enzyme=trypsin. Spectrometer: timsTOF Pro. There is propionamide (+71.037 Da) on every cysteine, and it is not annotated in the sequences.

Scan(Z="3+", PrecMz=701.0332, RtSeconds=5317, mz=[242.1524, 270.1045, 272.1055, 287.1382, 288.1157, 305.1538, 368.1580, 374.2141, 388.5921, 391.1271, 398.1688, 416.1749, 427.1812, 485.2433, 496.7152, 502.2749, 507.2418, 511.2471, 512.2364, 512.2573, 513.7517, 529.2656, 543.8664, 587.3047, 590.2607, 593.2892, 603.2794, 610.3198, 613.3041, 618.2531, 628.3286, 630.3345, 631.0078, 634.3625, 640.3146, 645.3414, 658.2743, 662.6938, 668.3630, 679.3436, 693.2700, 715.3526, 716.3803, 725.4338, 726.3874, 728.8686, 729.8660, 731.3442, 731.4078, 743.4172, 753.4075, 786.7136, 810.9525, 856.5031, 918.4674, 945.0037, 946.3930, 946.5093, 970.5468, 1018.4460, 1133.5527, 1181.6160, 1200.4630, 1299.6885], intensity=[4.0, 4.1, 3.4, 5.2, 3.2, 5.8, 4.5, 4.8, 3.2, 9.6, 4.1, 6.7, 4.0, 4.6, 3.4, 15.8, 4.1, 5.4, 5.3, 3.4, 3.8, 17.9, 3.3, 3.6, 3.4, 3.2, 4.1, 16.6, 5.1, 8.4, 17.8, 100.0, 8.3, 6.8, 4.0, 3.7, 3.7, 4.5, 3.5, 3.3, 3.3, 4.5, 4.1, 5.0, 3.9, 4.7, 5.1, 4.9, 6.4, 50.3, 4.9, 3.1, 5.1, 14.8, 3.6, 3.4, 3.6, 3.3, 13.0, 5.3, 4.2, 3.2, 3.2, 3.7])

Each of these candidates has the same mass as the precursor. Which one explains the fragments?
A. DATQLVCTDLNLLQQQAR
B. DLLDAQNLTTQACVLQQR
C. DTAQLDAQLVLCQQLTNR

A = DATQLVCTDLNLLQQQAR. Matched b and y ions per candidate: 12 for A, 0 for B and 3 for C.

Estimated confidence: firm
Annotation: 374.2141 y3, 502.2749 y4, 630.3345 y5, 743.4172 y6, 856.5031 y7, 970.5468 y8, 1299.6885 y11, 288.1157 b3, 416.1749 b4, 529.2656 b5, 628.3286 b6, 1018.4460 b9, 485.2433 y4-NH3, 613.3041 y5-NH3, 726.3874 y6-NH3, 1181.6160 y10-NH3, 728.8686 y12-NH3(2+), 270.1045 b3-H2O, 398.1688 b4-H2O, 511.2471 b5-H2O, 512.2364 b5-NH3, 610.3198 b6-H2O, 391.1271 CTD internal